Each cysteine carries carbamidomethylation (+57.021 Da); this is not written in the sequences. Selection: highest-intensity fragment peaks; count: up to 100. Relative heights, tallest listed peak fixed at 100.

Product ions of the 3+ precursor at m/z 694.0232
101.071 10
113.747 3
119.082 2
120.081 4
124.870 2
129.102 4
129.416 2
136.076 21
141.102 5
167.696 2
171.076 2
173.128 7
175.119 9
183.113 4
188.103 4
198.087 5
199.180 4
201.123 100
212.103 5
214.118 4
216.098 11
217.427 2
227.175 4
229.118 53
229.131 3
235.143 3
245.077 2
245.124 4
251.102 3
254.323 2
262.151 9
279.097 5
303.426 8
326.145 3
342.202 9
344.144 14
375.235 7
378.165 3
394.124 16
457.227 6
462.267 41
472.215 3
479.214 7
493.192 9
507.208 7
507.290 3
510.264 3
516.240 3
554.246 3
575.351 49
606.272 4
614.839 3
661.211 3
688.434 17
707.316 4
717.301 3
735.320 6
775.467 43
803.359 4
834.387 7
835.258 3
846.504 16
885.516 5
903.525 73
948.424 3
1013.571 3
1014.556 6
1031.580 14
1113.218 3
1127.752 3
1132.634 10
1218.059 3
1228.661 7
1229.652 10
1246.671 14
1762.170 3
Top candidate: DLLDDYVNTQGASLLSLSR
Match probability: 0.99
Modifications: none | Molecular formula: C89H146N24O33 | Calculated mass: 2079.0484 Da | Error: -0.3 ppm | Share of listed intensity explained: 85% | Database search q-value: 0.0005 | Specificity: one end was not made by the enzyme | Order not shown by the fragments: D1-L2, D5-Y6
Assigned peaks:
- 101.071: immonium Q
- 136.076: immonium Y
- 175.119: y1
- 188.103: int(NT-CO)
- 198.087: int(NT-H2O)
- 199.180: int(LL-CO)
- 201.123: a2
- 214.118: int(VN)
- 216.098: int(NT)
- 227.175: int(LL)
- 229.118: b2
- 245.124: y2-NH3
- 251.102: int(DY-CO)
- 262.151: y2
- 279.097: int(DY)
- 342.202: b3
- 344.144: int(LDD)
- 375.235: y3
- 378.165: int(DYV)
- 394.124: int(DDY)
- 457.227: b4
- 462.267: y4
- 493.192: int(DDYV)
- 507.208: int(LDDY)
- 507.290: y10-H2O^2+
- 554.246: b5-H2O
- 575.351: y5
- 614.839: y12-H2O^2+
- 688.434: y6
- 735.320: b6
- 775.467: y7
- 834.387: b7
- 846.504: y8
- 885.516: y9-H2O
- 903.525: y9
- 948.424: b8
- 1013.571: y10-H2O
- 1014.556: y10-NH3
- 1031.580: y10
- 1132.634: y11
- 1228.661: y12-H2O
- 1229.652: y12-NH3
- 1246.671: y12

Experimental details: Peptides were generated by digestion with trypsin. MS instrument: Q Exactive HF-X.